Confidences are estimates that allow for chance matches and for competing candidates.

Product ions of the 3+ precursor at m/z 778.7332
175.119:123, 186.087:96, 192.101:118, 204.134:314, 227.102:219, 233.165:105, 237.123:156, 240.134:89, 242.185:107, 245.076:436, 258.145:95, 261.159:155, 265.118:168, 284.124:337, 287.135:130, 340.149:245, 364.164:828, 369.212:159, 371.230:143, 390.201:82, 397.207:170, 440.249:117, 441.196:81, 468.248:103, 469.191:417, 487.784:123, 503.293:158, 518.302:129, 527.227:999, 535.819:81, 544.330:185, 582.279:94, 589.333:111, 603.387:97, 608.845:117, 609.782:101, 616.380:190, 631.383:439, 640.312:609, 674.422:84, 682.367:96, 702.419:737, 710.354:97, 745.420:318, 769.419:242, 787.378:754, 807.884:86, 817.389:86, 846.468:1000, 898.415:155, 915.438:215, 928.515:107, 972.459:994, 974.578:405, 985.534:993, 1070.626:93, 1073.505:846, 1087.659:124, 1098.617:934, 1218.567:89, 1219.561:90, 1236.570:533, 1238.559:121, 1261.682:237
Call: KELFIAPEGIYTGQFLYC[Carbamidomethyl]GK
Reliability: confident, 99%
Mods: carbamidomethylation on C18; Elemental formula: C110H164N24O30S; Mass error: +0.5 ppm; Share of listed intensity explained: 69%; Bonds covered: 16 of 19; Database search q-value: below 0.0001; Taxon: Nezara viridula; Precursor neutral mass: 2333.178 Da
Ions assigned: int(GQ) = 186.09 | y2 = 204.13 | int(PE) = 227.10 | int(LF-CO) = 233.17 | int(YT-CO) = 237.12 | b2-H2O = 240.13 | b2 = 258.15 | int(LF) = 261.16 | int(YT) = 265.12 | int(PEG) = 284.12 | int(TGQ) = 287.14 | y3 = 364.16 | b3 = 371.23 | int(ELF) = 390.20 | int(PEGI) = 397.21 | b4 = 518.30 | y4 = 527.23 | a5 = 603.39 | y10-H2O^2 = 609.78 | b5 = 631.38 | y5 = 640.31 | a6 = 674.42 | b6 = 702.42 | y6 = 787.38 | y14-H2O^2 = 807.88 | y7-NH3 = 898.42 | y7 = 915.44 | b8 = 928.52 | y8 = 972.46 | b9 = 985.53 | a10 = 1070.63 | y9 = 1073.51 | b10 = 1098.62 | y10-H2O = 1218.57 | y10-H2O M+1 = 1219.56 | y10 = 1236.57 | b11 = 1261.68

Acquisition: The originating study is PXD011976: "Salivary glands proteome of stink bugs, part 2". The sample under study is from Nezara viridula. Conditions of this sample: material: salivary glands; sex and stage: mature female; extract: soluble protein extract, trypsin digest. Proteins were proteolysed with trypsin. Instrument: Q Exactive Plus.